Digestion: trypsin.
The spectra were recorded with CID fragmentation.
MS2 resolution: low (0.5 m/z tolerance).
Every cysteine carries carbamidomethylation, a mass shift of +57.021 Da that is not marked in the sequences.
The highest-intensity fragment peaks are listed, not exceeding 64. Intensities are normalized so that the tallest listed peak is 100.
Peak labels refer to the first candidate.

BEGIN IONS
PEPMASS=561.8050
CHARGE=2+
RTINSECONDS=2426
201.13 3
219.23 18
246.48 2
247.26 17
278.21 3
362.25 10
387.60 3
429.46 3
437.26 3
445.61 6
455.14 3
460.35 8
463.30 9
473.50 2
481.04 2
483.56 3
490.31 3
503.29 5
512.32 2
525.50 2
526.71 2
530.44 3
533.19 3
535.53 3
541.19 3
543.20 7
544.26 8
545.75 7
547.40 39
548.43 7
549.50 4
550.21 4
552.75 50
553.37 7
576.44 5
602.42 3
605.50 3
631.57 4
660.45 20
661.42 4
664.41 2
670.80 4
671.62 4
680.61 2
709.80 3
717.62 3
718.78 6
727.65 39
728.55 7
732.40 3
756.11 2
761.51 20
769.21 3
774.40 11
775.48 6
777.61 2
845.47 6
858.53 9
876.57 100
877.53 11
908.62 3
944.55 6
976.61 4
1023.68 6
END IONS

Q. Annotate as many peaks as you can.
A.
- y4, 460.35
- y5 +S, 547.40
- y6 +I, 660.45
- y7 +T, 761.51
- y8 +D, 876.57
- y9 +F, 1023.68
- y9(2+), 512.32
- b2 +VF, 247.26
- b3 +D, 362.25
- b4 +T, 463.30
- b5 +I, 576.44
- b9, 976.61
- y5-NH3, 530.44
- y8-H2O, 858.53
- b7-H2O, 774.40
- b8-H2O, 845.47
- a2, 219.23
- p-H2O(2+), 552.75
- y6 iso1, 661.42
- b7-H2O iso1, 775.48
- y8 iso1, 877.53

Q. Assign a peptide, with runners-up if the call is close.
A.
- VFDTISEALK	0.99

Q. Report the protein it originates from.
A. SPbeta prophage-derived DNA-binding protein HU 2 (hup2, P68573), residues 28 to 37.

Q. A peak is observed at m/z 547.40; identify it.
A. The annotation at m/z 547.40 is y5, which stands for the last 5 residues (SEALK), charge 1+.

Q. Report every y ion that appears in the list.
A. y4, y5, y6, y7, y8 and y9.

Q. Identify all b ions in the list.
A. b2, b3, b4, b5 and b9.